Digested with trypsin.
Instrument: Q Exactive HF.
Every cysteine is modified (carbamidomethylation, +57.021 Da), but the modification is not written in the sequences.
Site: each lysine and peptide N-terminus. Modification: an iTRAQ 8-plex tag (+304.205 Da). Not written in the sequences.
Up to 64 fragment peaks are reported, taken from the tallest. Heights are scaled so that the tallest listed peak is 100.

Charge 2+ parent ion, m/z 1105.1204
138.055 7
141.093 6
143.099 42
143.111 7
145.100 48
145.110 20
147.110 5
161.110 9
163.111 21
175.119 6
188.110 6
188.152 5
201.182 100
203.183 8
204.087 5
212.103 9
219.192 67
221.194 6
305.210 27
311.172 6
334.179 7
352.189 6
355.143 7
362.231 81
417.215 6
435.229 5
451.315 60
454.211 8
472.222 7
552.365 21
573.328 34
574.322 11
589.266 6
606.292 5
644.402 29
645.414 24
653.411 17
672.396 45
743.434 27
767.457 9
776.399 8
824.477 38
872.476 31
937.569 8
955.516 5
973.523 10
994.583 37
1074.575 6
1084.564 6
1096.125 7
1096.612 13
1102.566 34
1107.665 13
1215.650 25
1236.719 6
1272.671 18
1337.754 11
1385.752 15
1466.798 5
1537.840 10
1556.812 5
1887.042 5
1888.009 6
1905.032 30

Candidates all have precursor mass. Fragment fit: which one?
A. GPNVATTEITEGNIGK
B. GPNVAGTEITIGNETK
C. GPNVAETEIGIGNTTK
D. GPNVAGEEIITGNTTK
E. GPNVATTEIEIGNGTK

GPNVAETEIGIGNTTK, option C.

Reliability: very high
Labelled peaks:
ion	m/z
y1	451.315
y2	552.365
y3	653.411
y4	767.457
y5	824.477
y6	937.569
y7	994.583
y8	1107.665
y10	1337.754
y11	1466.798
y12	1537.840
b1	362.231
b3	573.328
b4	672.396
b5	743.434
b6	872.476
b7	973.523
b8	1102.566
b9	1215.650
b10	1272.671
b11	1385.752
b13	1556.812
b7-H2O	955.516
b8-H2O	1084.564
a4	644.402
a8	1074.575
precursor-NH3^2+	1096.612
int(PN)	212.103
int(PNV)	311.172
whole tag	305.210